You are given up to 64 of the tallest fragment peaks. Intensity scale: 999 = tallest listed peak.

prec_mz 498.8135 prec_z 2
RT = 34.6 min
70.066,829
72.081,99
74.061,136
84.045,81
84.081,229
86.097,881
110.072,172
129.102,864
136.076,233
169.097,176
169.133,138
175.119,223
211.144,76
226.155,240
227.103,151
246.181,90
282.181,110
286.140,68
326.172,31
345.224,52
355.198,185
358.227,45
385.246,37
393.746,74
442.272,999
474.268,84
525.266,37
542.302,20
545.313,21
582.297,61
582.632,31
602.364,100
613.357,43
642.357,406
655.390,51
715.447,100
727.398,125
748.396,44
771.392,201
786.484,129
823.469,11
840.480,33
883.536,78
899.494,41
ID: IPALKEGLR
Reliability: 99%
Could also be: none in contention
PTMs: none
Intensity explained: 54%
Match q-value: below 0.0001
Observed mass: 995.612 Da
Annotation:
70.066,Imm-P
84.045,Imm-E-H2O
84.081,Imm-K-NH3
86.097,Imm-L/I
169.097,int PA
175.119,y1
211.144,b2
282.181,b3
345.224,y3
358.227,y6^2
393.746,y7^2
442.272,y8^2
474.268,y4
602.364,y5
715.447,y6
786.484,y7
883.536,y8

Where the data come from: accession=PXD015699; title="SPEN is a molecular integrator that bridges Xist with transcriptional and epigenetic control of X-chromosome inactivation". Organism(s): Mus musculus. The sample: material: nuclear extract; extract: GFP-trap immunoprecipitate. The proteins were cleaved with trypsin. Tandem mass spectra were obtained on Q Exactive HF-X by means of HCD fragmentation.